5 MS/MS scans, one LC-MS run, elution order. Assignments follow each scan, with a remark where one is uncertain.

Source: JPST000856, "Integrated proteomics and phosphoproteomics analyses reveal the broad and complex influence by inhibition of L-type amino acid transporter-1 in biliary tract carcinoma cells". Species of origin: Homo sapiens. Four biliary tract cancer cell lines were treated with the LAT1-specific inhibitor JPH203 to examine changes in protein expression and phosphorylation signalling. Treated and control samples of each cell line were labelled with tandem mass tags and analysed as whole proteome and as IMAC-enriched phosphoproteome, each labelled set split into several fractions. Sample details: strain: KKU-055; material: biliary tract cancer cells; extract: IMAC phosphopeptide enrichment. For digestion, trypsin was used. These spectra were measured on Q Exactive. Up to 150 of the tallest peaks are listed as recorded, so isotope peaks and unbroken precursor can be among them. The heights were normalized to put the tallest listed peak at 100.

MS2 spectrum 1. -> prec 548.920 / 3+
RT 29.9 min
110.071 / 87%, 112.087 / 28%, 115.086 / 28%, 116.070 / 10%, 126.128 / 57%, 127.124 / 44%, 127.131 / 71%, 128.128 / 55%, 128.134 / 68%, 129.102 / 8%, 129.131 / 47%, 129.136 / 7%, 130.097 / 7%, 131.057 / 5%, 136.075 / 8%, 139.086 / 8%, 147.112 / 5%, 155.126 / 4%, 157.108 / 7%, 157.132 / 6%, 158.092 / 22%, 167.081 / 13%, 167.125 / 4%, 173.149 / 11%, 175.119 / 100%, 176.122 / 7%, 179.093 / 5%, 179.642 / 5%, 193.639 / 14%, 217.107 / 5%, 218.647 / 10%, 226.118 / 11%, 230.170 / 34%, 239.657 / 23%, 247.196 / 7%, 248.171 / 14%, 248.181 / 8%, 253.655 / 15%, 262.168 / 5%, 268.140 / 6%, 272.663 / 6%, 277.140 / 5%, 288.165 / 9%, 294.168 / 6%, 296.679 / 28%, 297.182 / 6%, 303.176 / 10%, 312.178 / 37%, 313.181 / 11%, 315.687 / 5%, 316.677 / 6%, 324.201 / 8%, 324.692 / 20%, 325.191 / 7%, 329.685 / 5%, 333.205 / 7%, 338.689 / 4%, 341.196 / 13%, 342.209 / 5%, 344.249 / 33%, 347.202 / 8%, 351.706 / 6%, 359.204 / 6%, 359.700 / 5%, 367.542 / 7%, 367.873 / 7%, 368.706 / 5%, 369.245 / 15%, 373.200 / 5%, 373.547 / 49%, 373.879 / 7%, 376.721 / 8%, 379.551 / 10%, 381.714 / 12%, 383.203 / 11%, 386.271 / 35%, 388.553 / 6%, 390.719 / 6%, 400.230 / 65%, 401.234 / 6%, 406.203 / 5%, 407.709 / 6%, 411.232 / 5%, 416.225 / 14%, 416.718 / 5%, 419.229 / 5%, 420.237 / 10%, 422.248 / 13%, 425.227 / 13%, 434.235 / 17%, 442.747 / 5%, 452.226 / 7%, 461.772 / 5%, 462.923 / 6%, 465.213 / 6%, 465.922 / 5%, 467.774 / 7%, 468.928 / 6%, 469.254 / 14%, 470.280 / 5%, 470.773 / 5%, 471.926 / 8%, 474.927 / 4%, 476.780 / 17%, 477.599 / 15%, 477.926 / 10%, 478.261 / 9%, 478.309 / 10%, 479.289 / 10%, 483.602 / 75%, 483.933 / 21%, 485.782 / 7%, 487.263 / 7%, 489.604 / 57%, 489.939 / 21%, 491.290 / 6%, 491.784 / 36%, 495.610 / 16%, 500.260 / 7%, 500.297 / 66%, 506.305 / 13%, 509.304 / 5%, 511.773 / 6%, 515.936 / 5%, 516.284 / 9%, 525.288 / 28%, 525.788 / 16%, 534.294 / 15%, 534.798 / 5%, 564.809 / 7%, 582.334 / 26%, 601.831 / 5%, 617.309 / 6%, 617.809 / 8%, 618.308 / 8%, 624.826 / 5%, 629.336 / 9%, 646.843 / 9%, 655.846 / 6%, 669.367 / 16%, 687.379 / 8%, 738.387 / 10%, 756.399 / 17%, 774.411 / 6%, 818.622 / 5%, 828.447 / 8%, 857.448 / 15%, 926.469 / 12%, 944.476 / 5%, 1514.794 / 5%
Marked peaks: 110.07 imm H, 112.09 imm R-NH3, 126.13 reporter ion, 127.12 reporter ion, 127.13 reporter ion, 128.13 reporter ion, 128.13 reporter ion, 129.13 reporter ion, 129.14 reporter ion, 157.11 y1-H2O, 158.09 y1-NH3, 175.12 y1, 176.12 y1+i, 193.64 b1²⁺, 230.17 tag ion, 253.66 b2-NH3²⁺, 262.17 b2²⁺, 296.68 b3-H3PO4²⁺, 297.18 b3-H3PO4²⁺+i, 303.18 y2, 347.20 b4-H3PO4²⁺, 383.20 y3-NH3, 386.27 b1, 390.72 b5-H3PO4²⁺, 400.23 y3, 401.23 y3+i, 434.24 b6-H3PO4²⁺, 469.25 y4-H3PO4, 506.31 b2-NH3, 582.33 y5-H3PO4, 669.37 y6-H3PO4, 756.40 y7-H3PO4, 857.45 y8-H3PO4
First choice: (+229.16)-RHS(+79.97)TSSLS(+79.97)PQR - confident, 99%
Backbone bonds with an ion: 5 of 10

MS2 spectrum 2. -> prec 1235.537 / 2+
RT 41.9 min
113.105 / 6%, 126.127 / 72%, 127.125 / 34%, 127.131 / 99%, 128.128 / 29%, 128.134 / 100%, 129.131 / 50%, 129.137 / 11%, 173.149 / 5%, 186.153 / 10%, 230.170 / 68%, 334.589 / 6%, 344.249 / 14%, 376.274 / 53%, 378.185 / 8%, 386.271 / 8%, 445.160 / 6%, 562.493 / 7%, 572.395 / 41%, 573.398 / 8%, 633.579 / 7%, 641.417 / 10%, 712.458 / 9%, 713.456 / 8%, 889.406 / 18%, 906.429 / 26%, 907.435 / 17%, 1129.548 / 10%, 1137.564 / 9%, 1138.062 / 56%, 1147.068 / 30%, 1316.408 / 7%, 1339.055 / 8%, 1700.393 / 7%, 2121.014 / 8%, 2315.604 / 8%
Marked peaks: 126.13 reporter ion, 127.13 reporter ion, 127.13 reporter ion, 128.13 reporter ion, 128.13 reporter ion, 129.13 reporter ion, 129.14 reporter ion, 230.17 tag ion, 376.27 y1, 386.27 b1, 572.40 y3, 573.40 y3+i, 641.42 y4-H3PO4, 712.46 y5-H3PO4, 713.46 y5-H3PO4+i, 889.41 b6-NH3, 906.43 b6, 907.44 b6+i
First choice: (+229.16)-RSC(+57.02)GTDSQS(+79.97)ENEAS(+79.97)PVK(+229.16) - tentative, 55%; else (+229.16)-RSC(+57.02)GTDS(+79.97)QSENEAS(+79.97)PVK(+229.16) - doubtful, 35%
Positional isomers that this scan does not fully resolve.

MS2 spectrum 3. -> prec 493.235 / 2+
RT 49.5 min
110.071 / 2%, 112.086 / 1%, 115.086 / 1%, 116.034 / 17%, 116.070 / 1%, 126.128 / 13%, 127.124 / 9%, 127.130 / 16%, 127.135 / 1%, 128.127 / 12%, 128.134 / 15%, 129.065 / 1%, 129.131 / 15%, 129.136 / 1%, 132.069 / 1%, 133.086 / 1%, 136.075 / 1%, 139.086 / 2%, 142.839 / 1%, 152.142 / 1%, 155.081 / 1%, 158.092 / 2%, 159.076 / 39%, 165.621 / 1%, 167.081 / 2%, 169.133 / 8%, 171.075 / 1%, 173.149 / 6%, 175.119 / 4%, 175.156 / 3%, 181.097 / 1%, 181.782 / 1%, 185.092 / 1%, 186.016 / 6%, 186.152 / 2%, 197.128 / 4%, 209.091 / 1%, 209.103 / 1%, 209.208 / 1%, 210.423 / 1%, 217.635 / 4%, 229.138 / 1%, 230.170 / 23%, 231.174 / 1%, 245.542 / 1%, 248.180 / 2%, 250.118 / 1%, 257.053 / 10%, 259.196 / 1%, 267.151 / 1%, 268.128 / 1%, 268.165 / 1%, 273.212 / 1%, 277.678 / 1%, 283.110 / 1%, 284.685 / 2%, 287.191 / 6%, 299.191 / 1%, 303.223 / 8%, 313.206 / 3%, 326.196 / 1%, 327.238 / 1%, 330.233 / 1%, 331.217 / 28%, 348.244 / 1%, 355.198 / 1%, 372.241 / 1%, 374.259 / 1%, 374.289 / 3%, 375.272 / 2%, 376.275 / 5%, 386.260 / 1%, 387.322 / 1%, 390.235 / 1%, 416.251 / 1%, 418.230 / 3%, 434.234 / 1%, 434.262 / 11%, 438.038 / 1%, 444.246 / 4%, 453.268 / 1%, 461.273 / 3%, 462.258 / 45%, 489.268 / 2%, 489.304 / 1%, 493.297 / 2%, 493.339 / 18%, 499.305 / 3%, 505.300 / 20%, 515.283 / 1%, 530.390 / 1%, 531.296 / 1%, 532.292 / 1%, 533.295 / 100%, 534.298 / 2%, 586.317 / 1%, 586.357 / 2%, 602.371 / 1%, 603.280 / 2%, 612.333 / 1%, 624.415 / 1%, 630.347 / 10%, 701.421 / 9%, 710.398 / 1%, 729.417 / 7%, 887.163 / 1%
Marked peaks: 126.13 reporter ion, 127.12 reporter ion, 127.13 reporter ion, 127.14 reporter ion, 128.13 reporter ion, 128.13 reporter ion, 129.13 reporter ion, 129.14 reporter ion, 159.08 y2-H3PO4, 169.13 internal PV-CO, 186.02 y1, 197.13 internal PV, 230.17 tag ion, 231.17 tag ion+i, 257.05 y2, 268.17 internal APV, 303.22 a1, 331.22 b1, 355.20 y4-H3PO4, 434.26 a2, 444.25 prec-H3PO4²⁺, 462.26 b2, 505.30 a3, 515.28 b3-H2O, 533.30 b3, 534.30 b3+i, 612.33 b4-H2O, 630.35 b4, 701.42 a5, 729.42 b5
First choice: (+229.16)-TMAPVAS(+79.97) - confident, 99%
Backbone bonds with an ion: 6 of 6

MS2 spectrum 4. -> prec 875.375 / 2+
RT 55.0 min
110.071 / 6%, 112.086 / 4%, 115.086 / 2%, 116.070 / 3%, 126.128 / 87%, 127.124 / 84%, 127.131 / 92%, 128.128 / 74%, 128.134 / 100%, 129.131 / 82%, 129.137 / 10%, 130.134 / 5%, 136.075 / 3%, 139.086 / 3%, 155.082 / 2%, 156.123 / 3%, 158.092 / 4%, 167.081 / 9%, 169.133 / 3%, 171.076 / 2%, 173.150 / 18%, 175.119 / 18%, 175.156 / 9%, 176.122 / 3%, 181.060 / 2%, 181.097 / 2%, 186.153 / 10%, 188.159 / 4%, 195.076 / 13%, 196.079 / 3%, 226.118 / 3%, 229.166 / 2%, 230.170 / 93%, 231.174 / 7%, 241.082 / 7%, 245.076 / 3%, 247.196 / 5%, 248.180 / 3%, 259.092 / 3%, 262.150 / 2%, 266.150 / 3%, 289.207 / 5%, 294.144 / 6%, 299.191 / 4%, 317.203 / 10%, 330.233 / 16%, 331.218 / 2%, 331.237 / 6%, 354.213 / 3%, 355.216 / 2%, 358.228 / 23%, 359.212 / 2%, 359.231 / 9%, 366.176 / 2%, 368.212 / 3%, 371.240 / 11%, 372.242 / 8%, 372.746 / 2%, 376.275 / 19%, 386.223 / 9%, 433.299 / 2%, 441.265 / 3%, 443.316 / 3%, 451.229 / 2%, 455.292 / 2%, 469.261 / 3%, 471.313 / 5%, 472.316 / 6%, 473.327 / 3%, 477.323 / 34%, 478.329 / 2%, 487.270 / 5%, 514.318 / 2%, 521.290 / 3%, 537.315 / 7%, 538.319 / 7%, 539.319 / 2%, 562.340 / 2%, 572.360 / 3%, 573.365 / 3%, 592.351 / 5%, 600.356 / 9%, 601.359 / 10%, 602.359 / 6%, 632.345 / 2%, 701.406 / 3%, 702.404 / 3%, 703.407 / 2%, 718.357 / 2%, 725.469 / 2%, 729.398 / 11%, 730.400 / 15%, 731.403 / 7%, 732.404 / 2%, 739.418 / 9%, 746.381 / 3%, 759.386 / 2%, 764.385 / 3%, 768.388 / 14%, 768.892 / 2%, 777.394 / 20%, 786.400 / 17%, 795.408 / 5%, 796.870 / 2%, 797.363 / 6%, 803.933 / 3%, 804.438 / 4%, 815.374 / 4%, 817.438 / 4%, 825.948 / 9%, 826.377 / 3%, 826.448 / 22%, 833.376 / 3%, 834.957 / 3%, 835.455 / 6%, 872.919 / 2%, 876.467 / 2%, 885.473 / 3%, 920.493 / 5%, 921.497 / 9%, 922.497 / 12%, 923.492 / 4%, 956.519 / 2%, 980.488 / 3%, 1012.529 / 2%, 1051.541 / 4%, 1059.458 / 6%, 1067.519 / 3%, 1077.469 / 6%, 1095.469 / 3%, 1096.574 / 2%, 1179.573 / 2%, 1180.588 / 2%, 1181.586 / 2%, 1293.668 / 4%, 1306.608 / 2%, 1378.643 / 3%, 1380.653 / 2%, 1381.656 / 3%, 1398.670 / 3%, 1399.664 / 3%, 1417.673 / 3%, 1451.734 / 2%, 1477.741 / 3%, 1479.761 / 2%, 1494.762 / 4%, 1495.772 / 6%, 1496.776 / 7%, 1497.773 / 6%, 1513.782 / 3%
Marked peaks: 126.13 reporter ion, 127.12 reporter ion, 127.13 reporter ion, 128.13 reporter ion, 128.13 reporter ion, 129.13 reporter ion, 129.14 reporter ion, 130.13 reporter ion, 230.17 tag ion, 231.17 tag ion+i, 289.21 a1, 317.20 b1, 376.28 y1, 386.22 b2-H3PO4, 477.32 y2, 478.33 y2+i, 487.27 b3-H3PO4, 592.35 y3, 739.42 y4, 826.38 prec-H3PO4²⁺, 980.49 y7-H3PO4, 1067.52 y8-H3PO4
First choice: (+229.16)-SS(+79.97)TSGS(+79.97)DFDTK(+229.16) - tentative, 45%; else (+229.16)-SS(+79.97)TS(+79.97)GSDFDTK(+229.16) - doubtful, 20%; else (+229.16)-SST(+79.97)SGS(+79.97)DFDTK(+229.16) - doubtful, 15%; else (+229.16)-SST(+79.97)S(+79.97)GSDFDTK(+229.16) - doubtful, 5%
Positional isomers that this scan does not fully resolve.

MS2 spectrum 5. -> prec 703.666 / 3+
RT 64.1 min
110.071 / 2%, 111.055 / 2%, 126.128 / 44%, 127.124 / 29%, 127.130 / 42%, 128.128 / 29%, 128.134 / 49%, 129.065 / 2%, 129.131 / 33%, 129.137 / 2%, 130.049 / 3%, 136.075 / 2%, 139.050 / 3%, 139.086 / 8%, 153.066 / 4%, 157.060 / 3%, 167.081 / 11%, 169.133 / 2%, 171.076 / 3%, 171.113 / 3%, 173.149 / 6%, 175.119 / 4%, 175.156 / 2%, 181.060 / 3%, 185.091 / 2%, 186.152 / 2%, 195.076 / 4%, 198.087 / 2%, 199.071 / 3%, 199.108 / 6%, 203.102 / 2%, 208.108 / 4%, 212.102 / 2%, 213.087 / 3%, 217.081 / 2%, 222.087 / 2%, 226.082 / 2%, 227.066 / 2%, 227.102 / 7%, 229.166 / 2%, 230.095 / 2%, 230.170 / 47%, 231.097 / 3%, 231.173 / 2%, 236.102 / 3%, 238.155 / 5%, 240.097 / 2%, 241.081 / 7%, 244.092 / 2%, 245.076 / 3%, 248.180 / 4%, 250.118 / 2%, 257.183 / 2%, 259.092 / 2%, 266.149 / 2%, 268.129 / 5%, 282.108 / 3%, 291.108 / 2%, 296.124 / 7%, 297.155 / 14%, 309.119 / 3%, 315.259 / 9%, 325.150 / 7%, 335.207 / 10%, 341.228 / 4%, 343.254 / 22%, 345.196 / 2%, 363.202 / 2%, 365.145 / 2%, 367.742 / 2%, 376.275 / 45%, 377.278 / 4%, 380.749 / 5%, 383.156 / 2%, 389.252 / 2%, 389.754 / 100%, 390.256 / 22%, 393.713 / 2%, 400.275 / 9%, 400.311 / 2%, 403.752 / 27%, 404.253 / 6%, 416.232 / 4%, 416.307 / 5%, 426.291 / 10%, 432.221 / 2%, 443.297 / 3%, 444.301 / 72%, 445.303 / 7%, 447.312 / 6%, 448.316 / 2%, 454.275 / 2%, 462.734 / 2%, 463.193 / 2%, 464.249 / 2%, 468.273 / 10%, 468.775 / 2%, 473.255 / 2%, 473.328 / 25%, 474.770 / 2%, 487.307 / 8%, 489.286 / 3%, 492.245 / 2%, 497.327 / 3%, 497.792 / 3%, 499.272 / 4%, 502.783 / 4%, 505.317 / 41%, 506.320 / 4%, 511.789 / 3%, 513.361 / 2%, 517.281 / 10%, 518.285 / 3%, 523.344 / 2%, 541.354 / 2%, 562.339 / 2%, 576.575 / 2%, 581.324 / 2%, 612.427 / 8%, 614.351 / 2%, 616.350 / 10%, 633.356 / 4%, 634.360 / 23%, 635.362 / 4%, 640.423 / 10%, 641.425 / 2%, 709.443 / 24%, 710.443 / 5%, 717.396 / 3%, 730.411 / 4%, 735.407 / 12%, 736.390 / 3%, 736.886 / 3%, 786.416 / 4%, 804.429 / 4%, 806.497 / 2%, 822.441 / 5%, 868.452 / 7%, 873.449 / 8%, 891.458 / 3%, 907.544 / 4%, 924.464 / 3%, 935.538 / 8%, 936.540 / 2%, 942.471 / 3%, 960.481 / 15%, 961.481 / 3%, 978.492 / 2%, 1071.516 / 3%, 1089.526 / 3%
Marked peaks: 126.13 reporter ion, 127.12 reporter ion, 127.13 reporter ion, 128.13 reporter ion, 128.13 reporter ion, 129.13 reporter ion, 129.14 reporter ion, 230.17 tag ion, 231.17 tag ion+i, 315.26 a1, 343.25 b1, 376.28 y1, 377.28 y1+i, 416.31 a2, 426.29 b2-H2O, 444.30 b2, 445.30 b2+i, 487.31 y2-H2O, 505.32 y2, 506.32 y2+i, 513.36 a3, 523.34 b3-H2O, 541.35 b3, 612.43 a4, 616.35 y3-H2O, 634.36 y3, 635.36 y3+i, 640.42 b4, 641.43 b4+i, 709.44 b5-H3PO4, 710.44 b5-H3PO4+i, 717.40 y4-H2O, 735.41 y4, 804.43 y5-H2O, 806.50 b6-H3PO4, 822.44 y5, 891.46 y6-H3PO4, 935.54 b7-H3PO4, 936.54 b7-H3PO4+i, 978.49 y7-H3PO4
First choice: (+229.16)-LTPVS(+79.97)PESS(+79.97)STEEK(+229.16) - leaning, 75%; else (+229.16)-LTPVS(+79.97)PES(+79.97)SSTEEK(+229.16) - doubtful, 15%; else (+229.16)-LTPVS(+79.97)PESSS(+79.97)TEEK(+229.16) - doubtful, 5%
Positional isomers that this scan does not fully resolve.